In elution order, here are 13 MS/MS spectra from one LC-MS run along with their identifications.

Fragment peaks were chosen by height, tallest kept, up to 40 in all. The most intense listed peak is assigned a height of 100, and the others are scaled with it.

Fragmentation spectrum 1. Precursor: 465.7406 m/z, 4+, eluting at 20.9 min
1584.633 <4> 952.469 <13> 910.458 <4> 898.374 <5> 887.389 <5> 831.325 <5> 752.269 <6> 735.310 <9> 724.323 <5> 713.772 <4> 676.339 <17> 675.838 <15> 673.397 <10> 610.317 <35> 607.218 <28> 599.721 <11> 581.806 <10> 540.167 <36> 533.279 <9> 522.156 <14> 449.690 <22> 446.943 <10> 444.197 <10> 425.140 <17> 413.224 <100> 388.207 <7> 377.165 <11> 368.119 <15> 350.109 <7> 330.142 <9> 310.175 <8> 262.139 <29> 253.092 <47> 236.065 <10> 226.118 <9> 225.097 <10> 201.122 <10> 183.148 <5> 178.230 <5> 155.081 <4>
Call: RAAGGPMGPLGAKDGDVYK - 90%
PTMs: none
Chemical formula: C80H130N24O25S
Precursor error: -1.4 ppm
Fragment ions: y2 at 310.18, y9 at 952.47, y10^2 at 533.28, y11^2 at 581.81, y11^3 at 388.21, y12^2 at 610.32, y13^2 at 675.84, b5 at 413.22, y13^2 13C at 676.34

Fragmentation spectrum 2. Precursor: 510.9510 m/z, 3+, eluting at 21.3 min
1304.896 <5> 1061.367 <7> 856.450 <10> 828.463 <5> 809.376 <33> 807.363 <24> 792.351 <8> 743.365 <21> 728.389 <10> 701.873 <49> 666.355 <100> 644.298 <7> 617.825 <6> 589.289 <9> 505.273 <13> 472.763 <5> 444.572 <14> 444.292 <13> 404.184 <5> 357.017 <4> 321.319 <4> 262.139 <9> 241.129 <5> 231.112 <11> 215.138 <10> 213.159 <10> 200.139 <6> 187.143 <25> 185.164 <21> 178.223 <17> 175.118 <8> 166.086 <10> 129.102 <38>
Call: KAPYRNEIDLVGR - 90%
PTMs: none
Chemical formula: C67H111N21O20
Precursor error: -0.2 ppm
Fragment ions: y1 at 175.12, y4 at 444.29, y10^2 at 617.83, y11^2 at 666.36, y11^3 at 444.57, y12^2 at 701.87, b2 at 200.14, parent-NH3^3 at 505.27

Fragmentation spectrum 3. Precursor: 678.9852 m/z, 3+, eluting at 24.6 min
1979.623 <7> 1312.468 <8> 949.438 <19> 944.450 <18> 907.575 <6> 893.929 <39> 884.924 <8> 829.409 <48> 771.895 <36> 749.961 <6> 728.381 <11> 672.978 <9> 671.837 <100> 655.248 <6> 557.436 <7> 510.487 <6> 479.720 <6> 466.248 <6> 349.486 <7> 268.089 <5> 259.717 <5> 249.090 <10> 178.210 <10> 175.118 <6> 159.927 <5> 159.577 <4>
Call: M[Oxidation]TEDSLPNAEAGTEIRER - 90%
PTMs: oxidation on M1
Chemical formula: C81H135N25O34S
Precursor error: +0.7 ppm
Fragment ions: y1 at 175.12, y8^2 at 466.25, y12^2 at 671.84, y13^2 at 728.38, y14^2 at 771.90, y15^2 at 829.41, y16^2 at 893.93, y17^2 at 944.45, b2 at 249.09, y16-H2O^2 at 884.92, parent-H2O^3 at 672.98

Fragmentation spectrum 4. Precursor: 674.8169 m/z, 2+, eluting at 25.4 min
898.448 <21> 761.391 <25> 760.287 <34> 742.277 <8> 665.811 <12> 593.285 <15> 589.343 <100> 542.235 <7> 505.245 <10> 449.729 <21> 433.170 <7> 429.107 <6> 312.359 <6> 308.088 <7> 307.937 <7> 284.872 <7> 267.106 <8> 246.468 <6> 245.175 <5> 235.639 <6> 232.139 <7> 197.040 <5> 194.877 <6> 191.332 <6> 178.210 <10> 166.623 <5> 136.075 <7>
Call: YGTEHGDPFLGR - 90%
PTMs: none
Chemical formula: C60H85N17O19
Precursor error: -1.1 ppm
Fragment ions: y2 at 232.14, y5 at 589.34, y7 at 761.39, y8 at 898.45, y8^2 at 449.73, y11^2 at 593.29, b7 at 760.29, y9-H2O^2 at 505.25, b4-H2O at 433.17, b7-H2O at 742.28, parent-H2O^2 at 665.81, int(EH) at 267.11, imm(Y) at 136.08

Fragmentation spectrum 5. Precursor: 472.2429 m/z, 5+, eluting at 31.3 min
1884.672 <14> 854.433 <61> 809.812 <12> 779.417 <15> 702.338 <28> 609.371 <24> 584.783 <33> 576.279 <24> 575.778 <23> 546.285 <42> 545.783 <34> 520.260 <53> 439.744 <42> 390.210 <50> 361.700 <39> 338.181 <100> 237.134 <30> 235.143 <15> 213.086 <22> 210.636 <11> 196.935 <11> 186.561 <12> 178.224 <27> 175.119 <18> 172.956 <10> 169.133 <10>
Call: VHASRLDVPDVETTDIRDYR - 90%
PTMs: none
Chemical formula: C100H161N31O35
Precursor error: +0.4 ppm
Fragment ions: y1 at 175.12, y2 at 338.18, y5^2 at 361.70, y8^2 at 520.26, y9^2 at 584.78, b2 at 237.13, b7 at 779.42, b7^2 at 390.21, b8^2 at 439.74, b10^2 at 545.78, y9-H2O^2 at 575.78, int(PD) at 213.09, b10^2 13C at 546.29, y9-H2O^2 13C at 576.28

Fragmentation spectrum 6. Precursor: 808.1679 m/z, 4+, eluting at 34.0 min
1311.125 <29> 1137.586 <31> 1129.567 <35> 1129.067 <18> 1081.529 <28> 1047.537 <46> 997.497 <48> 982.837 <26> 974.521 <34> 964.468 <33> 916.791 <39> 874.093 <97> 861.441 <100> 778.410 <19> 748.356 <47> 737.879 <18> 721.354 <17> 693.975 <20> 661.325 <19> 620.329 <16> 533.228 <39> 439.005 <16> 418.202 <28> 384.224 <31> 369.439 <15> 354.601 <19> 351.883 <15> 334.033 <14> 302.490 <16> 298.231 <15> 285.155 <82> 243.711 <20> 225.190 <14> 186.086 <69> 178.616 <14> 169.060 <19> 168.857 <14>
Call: GQVVVKPGTTTPHTEFEGQVYILSKDEGGR - 90%
PTMs: none
Chemical formula: C142H225N39O47
Precursor error: +0.3 ppm
Fragment ions: y4 at 418.20, y5 at 533.23, y6 at 661.33, y7 at 748.36, y8 at 861.44, y9 at 974.52, y10 at 1137.59, y17^2 at 964.47, y19^2 at 1081.53, y19^3 at 721.35, b2 at 186.09, b3 at 285.16, b4 at 384.22, b19^2 at 997.50, b2-NH3 at 169.06

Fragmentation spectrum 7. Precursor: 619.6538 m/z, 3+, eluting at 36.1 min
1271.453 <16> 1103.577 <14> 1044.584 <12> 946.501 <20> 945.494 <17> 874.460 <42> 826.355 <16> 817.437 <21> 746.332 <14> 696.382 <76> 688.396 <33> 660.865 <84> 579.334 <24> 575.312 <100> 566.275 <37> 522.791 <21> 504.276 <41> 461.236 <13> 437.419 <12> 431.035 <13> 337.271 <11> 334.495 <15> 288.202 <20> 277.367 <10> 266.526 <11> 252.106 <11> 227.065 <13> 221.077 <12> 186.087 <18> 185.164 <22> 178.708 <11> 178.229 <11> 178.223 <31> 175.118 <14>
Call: VLNASGQGGQAGEIASELR - 90%
PTMs: none
Chemical formula: C76H129N25O29
Precursor error: +0.4 ppm
Fragment ions: y1 at 175.12, y2 at 288.20, y4 at 504.28, y5 at 575.31, y6 at 688.40, y7 at 817.44, y8 at 874.46, y9 at 945.49, a2 at 185.16, y9 13C at 946.50

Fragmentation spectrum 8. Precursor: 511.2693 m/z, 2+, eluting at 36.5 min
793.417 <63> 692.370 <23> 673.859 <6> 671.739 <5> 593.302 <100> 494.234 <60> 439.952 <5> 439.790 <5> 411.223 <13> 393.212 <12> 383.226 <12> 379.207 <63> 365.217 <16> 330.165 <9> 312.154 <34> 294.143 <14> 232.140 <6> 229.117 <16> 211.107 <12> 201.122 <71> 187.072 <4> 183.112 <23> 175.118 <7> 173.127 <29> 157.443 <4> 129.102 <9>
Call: EVTVVDFGR - 99%
PTMs: none
Chemical formula: C45H72N12O15
Precursor error: +0.0 ppm
Fragment ions: y1 at 175.12, y2 at 232.14, y3 at 379.21, y4 at 494.23, y5 at 593.30, y6 at 692.37, y7 at 793.42, b2 at 229.12, b3 at 330.17, b2-H2O at 211.11, b3-H2O at 312.15, b4-H2O at 411.22, a2 at 201.12

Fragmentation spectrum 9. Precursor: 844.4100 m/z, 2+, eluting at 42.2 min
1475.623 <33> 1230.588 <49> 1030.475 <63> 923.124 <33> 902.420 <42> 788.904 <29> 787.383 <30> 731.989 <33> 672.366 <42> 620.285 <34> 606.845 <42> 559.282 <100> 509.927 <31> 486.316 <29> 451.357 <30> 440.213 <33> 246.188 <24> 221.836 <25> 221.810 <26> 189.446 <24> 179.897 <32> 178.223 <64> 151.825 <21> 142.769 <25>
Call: ASLDASLQDDLPEASR - 90%
PTMs: none
Chemical formula: C69H114N20O29
Precursor error: -0.4 ppm
Fragment ions: y5 at 559.28, y6 at 672.37, y7 at 787.38, y8 at 902.42, y9 at 1030.48, y11 at 1230.59, b5-H2O at 440.21

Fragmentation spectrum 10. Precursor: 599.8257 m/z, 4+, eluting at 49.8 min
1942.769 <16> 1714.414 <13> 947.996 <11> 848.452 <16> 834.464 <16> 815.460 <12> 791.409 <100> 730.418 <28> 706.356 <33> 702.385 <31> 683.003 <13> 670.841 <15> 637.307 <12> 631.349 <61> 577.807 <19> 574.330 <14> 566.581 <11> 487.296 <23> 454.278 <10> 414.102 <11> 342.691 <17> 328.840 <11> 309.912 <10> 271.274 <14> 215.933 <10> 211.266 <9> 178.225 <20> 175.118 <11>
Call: HALWELGVAPHEALGIAGSGAALR - 90%
PTMs: none
Chemical formula: C108H170N32O30
Precursor error: -1.0 ppm
Fragment ions: y1 at 175.12, y5 at 487.30, y6 at 574.33, y7 at 631.35, y8 at 702.39, b5 at 637.31, b12^2 at 670.84, b13^2 at 706.36, b15^2 at 791.41, y8-H2O^2 at 342.69

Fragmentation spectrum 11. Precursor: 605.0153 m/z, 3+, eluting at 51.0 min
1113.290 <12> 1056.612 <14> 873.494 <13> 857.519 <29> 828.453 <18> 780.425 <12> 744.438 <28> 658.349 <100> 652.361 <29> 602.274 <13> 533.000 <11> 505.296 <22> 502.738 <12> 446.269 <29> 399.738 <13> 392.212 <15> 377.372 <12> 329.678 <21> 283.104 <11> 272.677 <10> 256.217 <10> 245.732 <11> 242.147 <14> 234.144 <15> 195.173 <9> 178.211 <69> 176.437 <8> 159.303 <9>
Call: FRDLIVLQAVPDAVTR - 90%
PTMs: none
Chemical formula: C82H137N23O23
Precursor error: -0.9 ppm
Fragment ions: y4 at 446.27, y6 at 658.35, y6^2 at 329.68, y8 at 828.45, b6 at 744.44, b7 at 857.52, b9 at 1056.61, int(LQ) at 242.15

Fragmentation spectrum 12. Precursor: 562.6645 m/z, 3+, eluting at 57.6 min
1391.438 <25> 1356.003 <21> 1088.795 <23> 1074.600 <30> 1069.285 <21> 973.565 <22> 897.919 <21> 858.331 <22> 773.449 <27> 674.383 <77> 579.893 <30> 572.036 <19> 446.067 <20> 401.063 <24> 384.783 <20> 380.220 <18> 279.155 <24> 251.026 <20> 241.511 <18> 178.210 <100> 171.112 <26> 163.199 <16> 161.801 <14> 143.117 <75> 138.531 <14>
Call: GIASLAVTSLVTNQIAK - 90%
PTMs: none
Chemical formula: C74H132N20O24
Precursor error: -0.4 ppm
Fragment ions: y6 at 674.38, y7 at 773.45, y9 at 973.57, b2 at 171.11, a2 at 143.12

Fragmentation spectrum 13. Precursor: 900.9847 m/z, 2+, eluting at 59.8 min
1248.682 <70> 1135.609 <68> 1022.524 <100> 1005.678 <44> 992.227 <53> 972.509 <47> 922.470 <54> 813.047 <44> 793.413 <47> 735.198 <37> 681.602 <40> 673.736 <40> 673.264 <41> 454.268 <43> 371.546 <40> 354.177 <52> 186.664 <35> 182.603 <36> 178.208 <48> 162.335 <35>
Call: AGAPGQALLSAADLAVGYR - 90%
PTMs: none
Chemical formula: C79H129N23O25
Precursor error: +1.0 ppm
Fragment ions: y7 at 793.41, y10 at 1022.52, y11 at 1135.61, y12 at 1248.68, b5 at 354.18

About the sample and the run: The biological material was derived from Mycolicibacterium smegmatis. Digest: trypsin. These are HCD spectra acquired on Orbitrap Fusion Lumos.